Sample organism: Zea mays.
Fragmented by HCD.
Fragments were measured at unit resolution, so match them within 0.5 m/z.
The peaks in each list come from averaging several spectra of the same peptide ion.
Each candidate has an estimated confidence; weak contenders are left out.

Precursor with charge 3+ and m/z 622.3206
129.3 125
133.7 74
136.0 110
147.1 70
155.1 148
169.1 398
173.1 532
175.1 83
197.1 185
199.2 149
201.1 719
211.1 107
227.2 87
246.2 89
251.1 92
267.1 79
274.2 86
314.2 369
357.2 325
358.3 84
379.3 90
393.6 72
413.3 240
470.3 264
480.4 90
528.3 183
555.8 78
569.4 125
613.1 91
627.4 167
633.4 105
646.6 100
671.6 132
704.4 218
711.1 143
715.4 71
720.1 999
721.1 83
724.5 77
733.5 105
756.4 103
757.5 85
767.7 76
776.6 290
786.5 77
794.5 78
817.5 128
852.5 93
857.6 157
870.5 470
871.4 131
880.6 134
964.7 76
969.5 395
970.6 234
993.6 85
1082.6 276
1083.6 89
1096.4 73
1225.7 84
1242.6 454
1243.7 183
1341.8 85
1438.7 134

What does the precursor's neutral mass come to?
Using (m/z − 1.00728) × 3, the mass is 1863.940 Da.

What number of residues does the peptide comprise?
16 residues.

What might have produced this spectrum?
#1 AEILPVC(cam)LVNEVDHEK: confident

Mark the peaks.
147.1 → y1
413.3 → y3
528.3 → y4
627.4 → y5
756.4 → y6
870.5 → y7
969.5 → y8
1082.6 → y9
1242.6 → y10
1341.8 → y11
671.6 → y11++
1438.7 → y12
720.1 → y12++
480.4 → y12+++
776.6 → y13++
201.1 → b2
314.2 → b3
711.1 → y12-H2O++
786.5 → b14-H2O++
173.1 → a2
871.4 → y7 M+1
970.6 → y8 M+1
1083.6 → y9 M+1
1243.7 → y10 M+1

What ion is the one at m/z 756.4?
mz=756.4; ion=y6; description=the last 6 residues (EVDHEK), charge 1+

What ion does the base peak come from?
The peak at m/z 720.1 belongs to y12++, i.e. the last 12 residues (PVCLVNEVDHEK), charge 2+.

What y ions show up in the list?
y1, y3, y4, y5, y6, y7, y8, y9, y10, y11, y12 and y13.